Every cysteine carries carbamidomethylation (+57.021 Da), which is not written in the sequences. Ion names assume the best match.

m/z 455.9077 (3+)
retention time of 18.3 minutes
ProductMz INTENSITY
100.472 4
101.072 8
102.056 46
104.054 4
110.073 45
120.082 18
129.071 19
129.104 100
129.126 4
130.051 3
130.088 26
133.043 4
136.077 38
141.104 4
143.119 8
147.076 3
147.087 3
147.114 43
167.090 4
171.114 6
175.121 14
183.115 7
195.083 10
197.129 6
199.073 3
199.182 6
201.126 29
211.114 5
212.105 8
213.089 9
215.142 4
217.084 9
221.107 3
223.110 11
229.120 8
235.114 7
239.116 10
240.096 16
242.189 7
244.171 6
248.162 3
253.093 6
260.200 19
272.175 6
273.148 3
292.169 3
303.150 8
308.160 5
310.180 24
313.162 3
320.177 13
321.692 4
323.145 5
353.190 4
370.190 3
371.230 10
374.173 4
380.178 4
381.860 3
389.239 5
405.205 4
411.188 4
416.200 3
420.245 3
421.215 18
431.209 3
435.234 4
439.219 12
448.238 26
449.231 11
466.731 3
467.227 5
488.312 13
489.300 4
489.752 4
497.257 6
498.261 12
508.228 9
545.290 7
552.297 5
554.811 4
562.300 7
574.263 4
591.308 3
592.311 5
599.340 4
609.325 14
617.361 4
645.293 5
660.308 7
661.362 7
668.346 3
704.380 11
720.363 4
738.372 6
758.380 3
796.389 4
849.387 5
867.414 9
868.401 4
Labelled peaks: 147.114 is y1 +K, 310.180 is y2 +Y, 439.219 is y3 +E, 552.297 is y4 +I, 609.325 is y5 +G, 738.372 is y6 +E, 867.414 is y7 +E, 498.261 is y8^2+ +K, 554.811 is y9^2+ +L, 129.104 is y1-H2O, 130.088 is y1-NH3, 292.169 is y2-H2O, 147.076 is y2-NH3^2+, 421.215 is y3-H2O, 591.308 is y5-H2O, 592.311 is y5-NH3, 720.363 is y6-H2O, 849.387 is y7-H2O, 489.752 is y8-NH3^2+, 240.096 is b2-H2O, 353.190 is b3-H2O, 370.190 is b6-H2O^2+, 796.389 is b7-H2O, 102.056 is a1, 371.230 is internal LKE, 101.072 is Q immonium, 136.077 is Y immonium
Proposed peptide: EQLKEEGIEYK
ID confidence: very strong, 99%
Alternative assignments: none in contention
Monoisotopic mass: 1364.6824 Da; Precursor error: +13.8 ppm; Matched intensity: 44%; Bonds covered: 9 of 10; Order not shown by the fragments: E1-Q2

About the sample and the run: Sample source (organism): Homo sapiens. Sample details: strain: HK-2; material: cells; treatment: sodium oxalate. Proteolysis: trypsin. Fragment spectra were generated by HCD and measured on Q Exactive.